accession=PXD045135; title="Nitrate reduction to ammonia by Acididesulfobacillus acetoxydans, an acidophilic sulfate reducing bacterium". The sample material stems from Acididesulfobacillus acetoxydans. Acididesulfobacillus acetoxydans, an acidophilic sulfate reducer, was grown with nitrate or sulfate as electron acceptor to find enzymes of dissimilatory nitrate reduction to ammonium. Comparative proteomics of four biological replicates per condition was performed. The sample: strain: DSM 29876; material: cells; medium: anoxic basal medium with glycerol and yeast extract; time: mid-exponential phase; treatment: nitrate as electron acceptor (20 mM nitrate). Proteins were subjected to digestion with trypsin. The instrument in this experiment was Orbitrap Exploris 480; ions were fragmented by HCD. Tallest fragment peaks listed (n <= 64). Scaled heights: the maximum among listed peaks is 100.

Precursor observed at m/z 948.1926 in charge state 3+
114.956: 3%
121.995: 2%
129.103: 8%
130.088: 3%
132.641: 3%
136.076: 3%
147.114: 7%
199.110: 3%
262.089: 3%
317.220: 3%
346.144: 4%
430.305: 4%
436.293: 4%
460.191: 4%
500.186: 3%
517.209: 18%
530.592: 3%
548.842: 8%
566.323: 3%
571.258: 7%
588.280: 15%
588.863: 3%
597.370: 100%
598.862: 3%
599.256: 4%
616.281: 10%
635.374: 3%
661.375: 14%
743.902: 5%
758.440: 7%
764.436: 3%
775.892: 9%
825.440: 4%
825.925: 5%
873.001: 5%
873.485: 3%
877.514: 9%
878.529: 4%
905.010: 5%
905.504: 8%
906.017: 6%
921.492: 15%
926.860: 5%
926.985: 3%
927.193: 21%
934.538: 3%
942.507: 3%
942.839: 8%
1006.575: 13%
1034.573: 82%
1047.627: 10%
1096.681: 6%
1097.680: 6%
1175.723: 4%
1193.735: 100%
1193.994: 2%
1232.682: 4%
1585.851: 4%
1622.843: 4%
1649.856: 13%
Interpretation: YVRLEPYIPTM[+15.9949]NGVPPLKAQEIGLK [almost certain, 99%]
PTMs: oxidation on M11
Chemical formula: C131H212N32O36S
Calculated mass: 2841.5463 Da
Mass error: +3.4 ppm
Share of listed intensity explained: 77%
Protein match: 2Fe-2S ferredoxin-type iron-sulfur binding domain protein (DEACI_1302, A0A8S0WPD4)
Location: 316-340
Taxon: Acididesulfobacillus acetoxydans
Measured neutral mass: 2841.556 Da
Stretches of unproven order: Y1-E5, P6-Y7, M11-G13, P16-K18, A19-E21, G23-L24
Marked peaks: 147.114 [y1 +K]; 317.220 [y3 +GL]; 430.305 [y4 +I]; 758.440 [y7 +AQE]; 1096.681 [y10 +PLK]; 548.842 [y10^2+]; 1193.735 [y11 +P]; 597.370 [y11^2+]; 905.010 [y17^2+]; 661.375 [b5]; 921.492 [b7 +PY]; 1034.573 [b8 +I]; 566.323 [b9^2+ +P]; 1232.682 [b10 +T]; 775.892 [b13^2+ +M[+15.9949]NG]; 1649.856 [b14 +V]; 129.103 [y1-H2O]; 130.088 [y1-NH3]; 1175.723 [y11-H2O]; 588.863 [y11-NH3^2+]; 1585.851 [b14-CH4SO]; 1006.575 [a8]; 926.860 [precursor-CH4SO^3+]; 199.110 [int(PT)]; 262.089 [int(M[+15.9949]N)]; 346.144 [int(PTM[+15.9949])]; 436.293 [int(PPLK)]; 460.191 [int(PTM[+15.9949]N)]; 517.209 [int(PTM[+15.9949]NG)]; 616.281 [int(PTM[+15.9949]NGV)]; 136.076 [imm. Y]; 905.504 [y17^2+ 13C]; 1097.680 [y10 13C]